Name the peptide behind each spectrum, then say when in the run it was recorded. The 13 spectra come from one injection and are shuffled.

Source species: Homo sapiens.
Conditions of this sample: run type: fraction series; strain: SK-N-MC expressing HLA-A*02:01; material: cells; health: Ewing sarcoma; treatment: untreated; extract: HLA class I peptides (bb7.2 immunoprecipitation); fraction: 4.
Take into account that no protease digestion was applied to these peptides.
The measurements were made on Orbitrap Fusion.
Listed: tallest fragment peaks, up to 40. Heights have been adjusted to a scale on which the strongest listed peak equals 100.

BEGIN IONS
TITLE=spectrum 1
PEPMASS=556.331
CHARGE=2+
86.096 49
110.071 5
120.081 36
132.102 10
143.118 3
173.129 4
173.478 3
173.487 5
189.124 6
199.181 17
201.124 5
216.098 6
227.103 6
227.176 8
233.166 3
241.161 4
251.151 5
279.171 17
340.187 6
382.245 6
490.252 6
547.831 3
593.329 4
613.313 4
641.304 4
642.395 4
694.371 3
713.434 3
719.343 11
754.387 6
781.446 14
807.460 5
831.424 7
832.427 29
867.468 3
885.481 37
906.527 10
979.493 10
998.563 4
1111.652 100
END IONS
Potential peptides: {"LLGDAFLHLI": "firm"}
Fragment annotation: y1 (132.102), y3 (382.245), y5 (642.395), y6 (713.434), y8 (885.481), y9 (998.563), b2 (227.176), b8 (867.468), a2 (199.181), parent (1111.652), Imm-L/I (86.096), Imm-H (110.071), Imm-F (120.081)
RT: 109.3 min

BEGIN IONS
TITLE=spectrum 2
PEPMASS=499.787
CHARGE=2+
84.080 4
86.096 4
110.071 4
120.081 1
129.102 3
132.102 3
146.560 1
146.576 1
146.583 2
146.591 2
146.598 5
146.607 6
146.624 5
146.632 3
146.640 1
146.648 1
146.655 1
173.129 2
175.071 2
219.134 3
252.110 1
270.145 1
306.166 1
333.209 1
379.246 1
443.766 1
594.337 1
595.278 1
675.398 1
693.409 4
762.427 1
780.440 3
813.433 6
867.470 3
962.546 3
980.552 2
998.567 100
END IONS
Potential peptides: {"KLHNTVSSL": "firm"}
Fragment annotation: y1 (132.102), y2 (219.134), y3 (306.166), b3 (379.246), b5 (594.337), b6 (693.409), b7 (780.440), b8 (867.470), b6-H2O (675.398), b7-H2O (762.427), parent (998.567), Imm-K-NH3 (84.080), Imm-L/I (86.096), Imm-H (110.071)
RT: 30.1 min

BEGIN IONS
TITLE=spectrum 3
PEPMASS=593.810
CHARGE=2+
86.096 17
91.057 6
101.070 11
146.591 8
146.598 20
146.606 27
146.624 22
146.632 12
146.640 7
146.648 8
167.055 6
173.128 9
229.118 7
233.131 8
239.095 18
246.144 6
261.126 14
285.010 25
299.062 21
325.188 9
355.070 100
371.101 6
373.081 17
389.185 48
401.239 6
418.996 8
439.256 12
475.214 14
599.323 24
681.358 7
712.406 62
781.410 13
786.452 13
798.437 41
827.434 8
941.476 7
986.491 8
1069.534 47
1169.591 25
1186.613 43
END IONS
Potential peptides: {"M(ox)LQPLLDNQV": "firm"}
Fragment annotation: y2 (246.144), y4 (475.214), y7 (798.437), b2 (261.126), b3 (389.185), b5 (599.323), b6 (712.406), b7 (827.434), b8 (941.476), b9 (1069.534), y2-NH3 (229.118), y7-NH3 (781.410), b3-CH4SO (325.188), a2 (233.131), parent (1186.613), PLLD internal (439.256), PLLDNQ internal (681.358), Imm-L/I (86.096), Imm-Q (101.070)
RT: 74.4 min

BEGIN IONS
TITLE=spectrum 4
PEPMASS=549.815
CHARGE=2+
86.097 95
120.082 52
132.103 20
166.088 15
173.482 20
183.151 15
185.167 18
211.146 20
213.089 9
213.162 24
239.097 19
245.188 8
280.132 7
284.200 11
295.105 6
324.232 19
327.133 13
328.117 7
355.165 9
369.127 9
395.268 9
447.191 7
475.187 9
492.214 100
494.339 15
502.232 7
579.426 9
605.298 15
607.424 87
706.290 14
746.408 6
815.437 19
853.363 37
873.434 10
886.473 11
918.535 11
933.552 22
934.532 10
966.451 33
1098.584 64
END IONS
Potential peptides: {"VLAPILPDNF": "firm"}
Fragment annotation: y1 (166.088), y2 (280.132), y4 (492.214), y5 (605.298), y7 (815.437), y8 (886.473), b2 (213.162), b3 (284.200), b5 (494.339), b6 (607.424), b9 (933.552), y4-NH3 (475.187), a2 (185.167), a6 (579.426), PI-CO internal (183.151), PI internal (211.146), PD internal (213.089), PIL internal (324.232), PDN internal (327.133), LAPI internal (395.268), Imm-L/I (86.097), Imm-F (120.082)
RT: 102.1 min

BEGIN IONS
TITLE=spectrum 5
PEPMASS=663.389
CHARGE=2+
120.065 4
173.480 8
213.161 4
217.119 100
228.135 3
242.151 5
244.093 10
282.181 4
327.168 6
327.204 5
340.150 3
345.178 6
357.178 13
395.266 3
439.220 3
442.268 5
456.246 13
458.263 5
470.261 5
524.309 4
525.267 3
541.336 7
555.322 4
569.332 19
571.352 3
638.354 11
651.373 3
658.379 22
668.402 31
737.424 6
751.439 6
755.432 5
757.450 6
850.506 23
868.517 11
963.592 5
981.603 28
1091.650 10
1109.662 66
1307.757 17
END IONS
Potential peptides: {"VLNEIVSILQPT": "firm"}
Fragment annotation: y1 (120.065), y2 (217.119), y3 (345.178), y4 (458.263), y5 (571.352), y6 (658.379), y7 (757.450), b2 (213.161), b3 (327.204), b4 (456.246), b5 (569.332), b6 (668.402), b7 (755.432), b8 (868.517), b9 (981.603), b10 (1109.662), y3-H2O (327.168), b4-NH3 (439.220), b6-NH3 (651.373), b7-H2O (737.424), b8-H2O (850.506), b9-H2O (963.592), b10-H2O (1091.650), a5 (541.336), LN internal (228.135), LQ internal (242.151), NE internal (244.093), LNE internal (357.178), SILQ internal (442.268), LNEI internal (470.261)
RT: 102.4 min

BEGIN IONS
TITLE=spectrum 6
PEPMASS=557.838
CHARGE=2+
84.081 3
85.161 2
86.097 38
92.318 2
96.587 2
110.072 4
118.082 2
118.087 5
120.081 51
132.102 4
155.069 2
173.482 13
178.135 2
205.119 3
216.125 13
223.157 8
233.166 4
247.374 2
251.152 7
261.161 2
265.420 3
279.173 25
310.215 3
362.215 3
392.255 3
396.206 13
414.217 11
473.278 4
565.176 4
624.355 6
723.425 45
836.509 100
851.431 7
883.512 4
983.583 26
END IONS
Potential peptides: {"HIYPIVIFI": "firm"}
Fragment annotation: y1 (132.102), y2 (279.173), y3 (392.255), b2 (251.152), b3 (414.217), b5 (624.355), b6 (723.425), b6^2+ (362.215), b7 (836.509), b8 (983.583), y2-H2O (261.161), b3-H2O (396.206), a2 (223.157), PIV internal (310.215), YPIV internal (473.278), Imm-L/I (86.097), Imm-H (110.072), Imm-F (120.081)
RT: 107.0 min

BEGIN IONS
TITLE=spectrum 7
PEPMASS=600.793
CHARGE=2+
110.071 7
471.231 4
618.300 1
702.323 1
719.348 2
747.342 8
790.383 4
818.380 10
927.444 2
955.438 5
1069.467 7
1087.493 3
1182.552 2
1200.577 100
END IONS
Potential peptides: {"RQADFEAHNI": "firm"}
Fragment annotation: b4 (471.231), b5 (618.300), b6 (747.342), b7 (818.380), b8 (955.438), a6 (719.348), a7 (790.383), a8 (927.444), parent (1200.577), Imm-H (110.071)
RT: 33.2 min

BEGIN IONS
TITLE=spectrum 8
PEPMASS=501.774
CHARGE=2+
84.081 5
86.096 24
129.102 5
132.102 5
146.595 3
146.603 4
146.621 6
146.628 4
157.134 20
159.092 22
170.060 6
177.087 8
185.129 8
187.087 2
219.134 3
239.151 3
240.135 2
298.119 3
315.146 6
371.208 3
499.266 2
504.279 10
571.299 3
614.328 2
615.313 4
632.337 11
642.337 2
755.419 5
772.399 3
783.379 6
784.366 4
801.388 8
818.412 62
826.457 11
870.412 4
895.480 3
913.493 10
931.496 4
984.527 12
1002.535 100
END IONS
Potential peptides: {"ALWQKQASA": "firm"}
Fragment annotation: y2 (177.087), y5 (504.279), y6 (632.337), y7 (818.412), y8 (931.496), b2 (185.129), b3 (371.208), b4 (499.266), b6 (755.419), b7 (826.457), b8 (913.493), y6-H2O (614.328), y6-NH3 (615.313), y7-NH3 (801.388), b8-H2O (895.480), a2 (157.134), parent (1002.535), WQ internal (315.146), WQKQ internal (571.299), Imm-K-NH3 (84.081), Imm-L/I (86.096), Imm-W (159.092)
RT: 37.3 min

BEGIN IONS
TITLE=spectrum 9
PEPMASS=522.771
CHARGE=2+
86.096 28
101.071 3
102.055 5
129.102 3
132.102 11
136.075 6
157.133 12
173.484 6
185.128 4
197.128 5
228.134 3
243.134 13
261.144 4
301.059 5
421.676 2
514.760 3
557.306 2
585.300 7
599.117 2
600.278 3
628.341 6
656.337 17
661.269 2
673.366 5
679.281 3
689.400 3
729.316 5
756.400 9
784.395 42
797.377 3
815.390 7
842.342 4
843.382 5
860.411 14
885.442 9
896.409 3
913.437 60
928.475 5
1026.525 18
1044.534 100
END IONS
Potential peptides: {"ALDREAQEL": "firm"}
Fragment annotation: y1 (132.102), y2 (261.144), y7 (860.411), b2 (185.128), b5 (585.300), b6 (656.337), b7 (784.395), b8 (913.437), y2-H2O (243.134), y7-NH3 (843.382), b8-NH3 (896.409), a2 (157.133), a5 (557.306), a6 (628.341), a7 (756.400), a8 (885.442), parent (1044.534), Imm-L/I (86.096), Imm-Q (101.071), Imm-E (102.055)
RT: 39.3 min

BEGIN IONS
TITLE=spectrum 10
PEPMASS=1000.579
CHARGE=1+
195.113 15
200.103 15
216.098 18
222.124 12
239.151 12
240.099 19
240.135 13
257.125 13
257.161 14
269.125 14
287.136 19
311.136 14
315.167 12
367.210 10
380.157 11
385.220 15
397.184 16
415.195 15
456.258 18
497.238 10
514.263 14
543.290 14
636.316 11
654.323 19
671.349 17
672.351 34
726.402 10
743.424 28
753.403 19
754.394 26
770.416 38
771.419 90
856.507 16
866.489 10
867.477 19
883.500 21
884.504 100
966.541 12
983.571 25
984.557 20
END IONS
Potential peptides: {"KQQASQVLV": "firm"}
Fragment annotation: b2 (257.161), b3 (385.220), b4 (456.258), b5 (543.290), b6 (671.349), b7 (770.416), b8 (883.500), b6-NH3 (654.323), QAS-H2O internal (269.125), QAS internal (287.136), SQV internal (315.167), QQAS internal (415.195)
RT: 33.7 min

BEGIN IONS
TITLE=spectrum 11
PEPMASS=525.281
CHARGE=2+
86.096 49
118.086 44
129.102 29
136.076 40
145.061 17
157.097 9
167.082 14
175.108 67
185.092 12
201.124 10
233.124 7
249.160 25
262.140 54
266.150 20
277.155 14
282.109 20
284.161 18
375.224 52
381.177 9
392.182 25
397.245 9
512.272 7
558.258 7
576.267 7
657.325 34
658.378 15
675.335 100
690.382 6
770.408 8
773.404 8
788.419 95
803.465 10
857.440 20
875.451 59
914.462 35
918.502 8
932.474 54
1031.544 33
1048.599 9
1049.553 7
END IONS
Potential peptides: {"YLDPSVLSGV": "firm"}
Fragment annotation: y1 (118.086), y2 (175.108), y3 (262.140), y4 (375.224), y7 (658.378), y8 (773.404), b2 (277.155), b3 (392.182), b5 (576.267), b6 (675.335), b7 (788.419), b8 (875.451), b9 (932.474), y2-H2O (157.097), b5-H2O (558.258), b6-H2O (657.325), b7-H2O (770.408), b8-H2O (857.440), b9-H2O (914.462), a2 (249.160), parent (1049.553), SG internal (145.061), PS-H2O internal (167.082), PS internal (185.092), LS internal (201.124), PSV-H2O internal (266.150), PSV internal (284.161), PSVL internal (397.245), Imm-L/I (86.096), Imm-Y (136.076)
RT: 88.7 min

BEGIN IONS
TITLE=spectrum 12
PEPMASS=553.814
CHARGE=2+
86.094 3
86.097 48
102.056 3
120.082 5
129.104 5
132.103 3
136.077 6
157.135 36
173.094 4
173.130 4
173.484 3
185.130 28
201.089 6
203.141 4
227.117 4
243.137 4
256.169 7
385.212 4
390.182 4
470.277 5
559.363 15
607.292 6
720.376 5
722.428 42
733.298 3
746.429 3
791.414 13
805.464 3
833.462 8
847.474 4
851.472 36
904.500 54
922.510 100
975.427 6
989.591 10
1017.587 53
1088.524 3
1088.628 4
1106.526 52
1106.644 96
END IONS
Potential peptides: {"ALAEYSRLLA": "firm"}
Fragment annotation: y2 (203.141), y5 (559.363), y6 (722.428), y7 (851.472), y8 (922.510), b2 (185.130), b3 (256.169), b4 (385.212), b7 (791.414), b8 (904.500), b9 (1017.587), y7-H2O (833.462), a2 (157.135), a9 (989.591), AE-CO internal (173.094), AE internal (201.089), Imm-L/I (86.097), Imm-E (102.056), Imm-Y (136.077)
RT: 68.2 min

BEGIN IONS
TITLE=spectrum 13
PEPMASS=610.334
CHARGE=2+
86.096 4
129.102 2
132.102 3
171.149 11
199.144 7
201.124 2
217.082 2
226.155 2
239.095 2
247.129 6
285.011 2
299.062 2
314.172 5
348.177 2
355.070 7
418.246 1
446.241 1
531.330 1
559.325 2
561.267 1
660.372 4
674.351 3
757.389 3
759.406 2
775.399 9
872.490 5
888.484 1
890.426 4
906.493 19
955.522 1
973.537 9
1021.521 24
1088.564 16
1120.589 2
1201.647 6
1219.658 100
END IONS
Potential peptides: {"VVDPKGYLTDL": "firm"}
Fragment annotation: y1 (132.102), y2 (247.129), y3 (348.177), y8 (906.493), y9 (1021.521), y10 (1120.589), b2 (199.144), b3 (314.172), b7 (759.406), b8 (872.490), b9 (973.537), b10 (1088.564), y8-H2O (888.484), b9-H2O (955.522), a2 (171.149), parent (1219.658), TD internal (217.082), PK internal (226.155), PKGY internal (446.241), PKGYL internal (559.325), PKGYLT internal (660.372), Imm-L/I (86.096)
RT: 73.7 min